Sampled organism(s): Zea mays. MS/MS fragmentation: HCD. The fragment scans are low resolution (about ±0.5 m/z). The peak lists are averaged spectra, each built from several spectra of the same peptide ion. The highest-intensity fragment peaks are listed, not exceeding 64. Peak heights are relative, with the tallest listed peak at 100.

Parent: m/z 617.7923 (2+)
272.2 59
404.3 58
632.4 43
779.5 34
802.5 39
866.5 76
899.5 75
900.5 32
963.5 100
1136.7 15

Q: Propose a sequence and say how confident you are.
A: VGDPSM(ox)IDWAK (confidence 99%)

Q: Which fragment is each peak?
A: y8 (963.5), y7 (866.5), b3 (272.2), y3 (404.3), y5 (632.4), y6 (779.5)

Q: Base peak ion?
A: m/z: 963.5 | Ion: y8 | Description: the last 8 residues (PSMIDWAK), charge 1+

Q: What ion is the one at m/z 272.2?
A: The ion observed at m/z 272.2 is b3. It represents the first 3 residues (VGD), charge 1+.